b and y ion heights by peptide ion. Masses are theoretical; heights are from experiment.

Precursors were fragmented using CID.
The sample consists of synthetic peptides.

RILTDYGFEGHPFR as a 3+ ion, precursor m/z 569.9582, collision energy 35
m/z 175.12 (I 40) y1
m/z 242.67 (I 40) b4 2+
m/z 270.19 (I 20) b2
m/z 278.65 (I 80) y4 2+
m/z 300.18 (I 20) b5 2+
m/z 307.16 (I 160) y5 2+
m/z 322.19 (I 40) y2
m/z 371.69 (I 110) y6 2+
m/z 381.71 (I 30) b6 2+
m/z 383.28 (I 30) b3
m/z 410.22 (I 70) b7 2+
m/z 419.24 (I 909) y3
m/z 445.22 (I 370) y7 2+
m/z 473.73 (I 210) y8 2+
m/z 483.76 (I 50) b8 2+
m/z 484.32 (I 90) b4
m/z 548.28 (I 230) b9 2+
m/z 555.26 (I 999) y9 2+
m/z 556.30 (I 380) y4
m/z 576.79 (I 10) b10 2+
m/z 599.35 (I 729) b5
m/z 613.32 (I 539) y5
m/z 645.32 (I 500) b11 2+
m/z 663.30 (I 40) y11 2+
m/z 693.84 (I 40) b12 2+
m/z 719.84 (I 40) y12 2+
m/z 742.36 (I 300) y6
m/z 762.41 (I 140) b6
m/z 767.38 (I 140) b13 2+
m/z 776.38 (I 70) y13 2+
m/z 819.44 (I 509) b7
m/z 889.43 (I 60) y7
m/z 946.45 (I 80) y8
m/z 966.50 (I 170) b8
m/z 1095.55 (I 120) b9
m/z 1109.52 (I 20) y9
m/z 1152.57 (I 130) b10

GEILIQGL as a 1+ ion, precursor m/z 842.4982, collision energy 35
m/z 300.16 (I 140) b3
m/z 317.18 (I 80) y3
m/z 413.24 (I 440) b4
m/z 430.27 (I 170) y4
m/z 526.32 (I 999) b5
m/z 543.35 (I 130) y5
m/z 654.38 (I 889) b6
m/z 656.43 (I 100) y6
m/z 711.40 (I 629) b7
m/z 785.48 (I 10) y7

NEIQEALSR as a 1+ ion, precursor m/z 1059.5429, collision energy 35
m/z 357.18 (I 60) b3
m/z 375.24 (I 20) y3
m/z 446.27 (I 330) y4
m/z 485.24 (I 10) b4
m/z 575.31 (I 40) y5
m/z 614.28 (I 60) b5
m/z 685.32 (I 110) b6
m/z 703.37 (I 40) y6
m/z 798.40 (I 80) b7
m/z 816.46 (I 999) y7
m/z 885.43 (I 20) b8
m/z 945.50 (I 40) y8

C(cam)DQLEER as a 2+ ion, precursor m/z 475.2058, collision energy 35
m/z 175.12 (I 270) y1
m/z 276.06 (I 437) b2
m/z 304.16 (I 895) y2
m/z 337.68 (I 42) y5 2+
m/z 395.19 (I 62) y6 2+
m/z 404.12 (I 666) b3
m/z 433.20 (I 999) y3
m/z 517.21 (I 312) b4
m/z 546.29 (I 853) y4
m/z 646.25 (I 291) b5
m/z 674.35 (I 853) y5
m/z 775.29 (I 125) b6
m/z 789.37 (I 146) y6

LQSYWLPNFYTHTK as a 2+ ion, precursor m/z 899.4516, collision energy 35
m/z 329.18 (I 10) b3
m/z 385.22 (I 10) y3
m/z 486.27 (I 30) y4
m/z 649.33 (I 40) y5
m/z 653.83 (I 10) y10 2+
m/z 678.32 (I 50) b5
m/z 735.36 (I 20) y11 2+
m/z 778.88 (I 160) y12 2+
m/z 791.41 (I 110) b6
m/z 796.40 (I 20) y6
m/z 842.91 (I 20) y13 2+
m/z 910.44 (I 10) y7
m/z 1007.49 (I 999) y8
m/z 1120.58 (I 320) y9
m/z 1149.57 (I 20) b9
m/z 1306.66 (I 210) y10
m/z 1312.64 (I 20) b10
m/z 1469.72 (I 50) y11
m/z 1550.74 (I 20) b12
m/z 1556.75 (I 110) y12

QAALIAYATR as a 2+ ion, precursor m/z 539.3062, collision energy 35
m/z 175.12 (I 20) y1
m/z 200.10 (I 50) b2
m/z 271.14 (I 70) b3
m/z 276.17 (I 80) y2
m/z 347.20 (I 260) y3
m/z 384.22 (I 100) b4
m/z 404.24 (I 20) y7 2+
m/z 439.76 (I 10) y8 2+
m/z 497.31 (I 110) b5
m/z 510.27 (I 350) y4
m/z 568.35 (I 60) b6
m/z 581.30 (I 999) y5
m/z 694.39 (I 579) y6
m/z 731.41 (I 30) b7
m/z 802.45 (I 40) b8
m/z 807.47 (I 140) y7
m/z 878.51 (I 160) y8
m/z 903.49 (I 20) b9
m/z 949.55 (I 10) y9

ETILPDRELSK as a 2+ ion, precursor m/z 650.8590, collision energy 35
m/z 231.10 (I 45) b2
m/z 234.14 (I 68) y2
m/z 316.69 (I 23) y5 2+
m/z 344.18 (I 159) b3
m/z 347.23 (I 45) y3
m/z 422.73 (I 114) y7 2+
m/z 457.27 (I 45) b4
m/z 476.27 (I 23) y4
m/z 477.75 (I 23) b8 2+
m/z 479.27 (I 159) y8 2+
m/z 534.29 (I 45) b9 2+
m/z 535.81 (I 182) y9 2+
m/z 554.32 (I 23) b5
m/z 577.81 (I 68) b10 2+
m/z 586.34 (I 204) y10 2+
m/z 632.37 (I 726) y5
m/z 747.40 (I 45) y6
m/z 825.45 (I 23) b7
m/z 844.45 (I 999) y7
m/z 954.49 (I 68) b8
m/z 957.54 (I 136) y8
m/z 1067.57 (I 91) b9
m/z 1070.62 (I 45) y9
m/z 1154.61 (I 68) b10

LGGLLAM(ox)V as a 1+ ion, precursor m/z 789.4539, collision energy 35
m/z 228.13 (I 20) b3
m/z 265.12 (I 100) y2
m/z 336.16 (I 260) y3
m/z 341.22 (I 130) b4
m/z 449.24 (I 260) y4
m/z 454.30 (I 270) b5
m/z 525.34 (I 799) b6
m/z 562.33 (I 70) y5
m/z 619.35 (I 190) y6
m/z 672.37 (I 999) b7
m/z 676.37 (I 40) y7

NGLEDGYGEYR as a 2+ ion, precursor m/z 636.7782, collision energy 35
m/z 285.16 (I 380) b3
m/z 338.18 (I 200) y2
m/z 414.20 (I 150) b4
m/z 467.22 (I 60) y3
m/z 494.70 (I 40) y8 2+
m/z 524.25 (I 569) y4
m/z 529.23 (I 150) b5
m/z 551.25 (I 120) y9 2+
m/z 579.76 (I 80) y10 2+
m/z 586.25 (I 30) b6
m/z 687.31 (I 160) y5
m/z 744.33 (I 400) y6
m/z 749.31 (I 120) b7
m/z 806.33 (I 20) b8
m/z 859.36 (I 619) y7
m/z 935.37 (I 70) b9
m/z 988.40 (I 999) y8
m/z 1098.44 (I 20) b10
m/z 1101.48 (I 60) y9

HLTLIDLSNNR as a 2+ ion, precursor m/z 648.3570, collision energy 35
m/z 251.15 (I 490) b2
m/z 352.20 (I 70) b3
m/z 403.20 (I 50) y3
m/z 447.26 (I 70) b8 2+
m/z 465.28 (I 70) b4
m/z 490.24 (I 120) y4
m/z 561.30 (I 10) b10 2+
m/z 578.37 (I 150) b5
m/z 579.83 (I 50) y10 2+
m/z 603.32 (I 360) y5
m/z 693.39 (I 190) b6
m/z 718.35 (I 330) y6
m/z 806.48 (I 60) b7
m/z 831.43 (I 270) y7
m/z 893.51 (I 30) b8
m/z 944.52 (I 270) y8
m/z 1045.56 (I 999) y9
m/z 1158.65 (I 120) y10

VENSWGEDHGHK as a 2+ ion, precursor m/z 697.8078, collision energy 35
m/z 229.12 (I 67) b2
m/z 284.17 (I 133) y2
m/z 341.19 (I 133) y3
m/z 343.16 (I 133) b3
m/z 430.19 (I 67) b4
m/z 478.25 (I 533) y4
m/z 483.21 (I 67) y8 2+
m/z 527.71 (I 67) b9 2+
m/z 583.75 (I 633) y10 2+
m/z 593.28 (I 266) y5
m/z 616.27 (I 266) b5
m/z 624.76 (I 233) b11 2+
m/z 648.27 (I 466) y11 2+
m/z 673.29 (I 67) b6
m/z 722.32 (I 100) y6
m/z 779.34 (I 999) y7
m/z 802.34 (I 100) b7
m/z 917.36 (I 533) b8
m/z 965.42 (I 466) y8
m/z 1052.45 (I 166) y9
m/z 1054.42 (I 166) b9
m/z 1111.44 (I 133) b10
m/z 1166.50 (I 233) y10
m/z 1248.50 (I 200) b11

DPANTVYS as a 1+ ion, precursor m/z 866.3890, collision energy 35
m/z 398.17 (I 30) b4
m/z 499.21 (I 70) b5
m/z 583.27 (I 10) y5
m/z 598.28 (I 999) b6
m/z 751.36 (I 10) y7
m/z 761.35 (I 729) b7

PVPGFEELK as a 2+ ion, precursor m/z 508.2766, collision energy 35
m/z 197.13 (I 190) b2
m/z 260.20 (I 20) y2
m/z 410.22 (I 310) y7 2+
m/z 756.36 (I 20) b7
m/z 819.42 (I 999) y7

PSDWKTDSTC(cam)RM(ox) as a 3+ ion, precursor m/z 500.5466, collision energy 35
m/z 166.05 (I 98) y1
m/z 185.09 (I 59) b2
m/z 300.12 (I 98) b3
m/z 322.15 (I 20) y2
m/z 358.17 (I 39) b6 2+
m/z 393.15 (I 39) y6 2+
m/z 415.69 (I 176) b7 2+
m/z 443.67 (I 78) y7 2+
m/z 459.20 (I 137) b8 2+
m/z 482.18 (I 588) y3
m/z 486.20 (I 118) b4
m/z 507.72 (I 59) y8 2+
m/z 583.23 (I 78) y4
m/z 600.76 (I 548) y9 2+
m/z 614.29 (I 78) b5
m/z 658.27 (I 509) y10 2+
m/z 667.79 (I 157) b11 2+
m/z 670.26 (I 333) y5
m/z 701.79 (I 999) y11 2+
m/z 715.34 (I 20) b6
m/z 785.29 (I 78) y6
m/z 886.34 (I 78) y7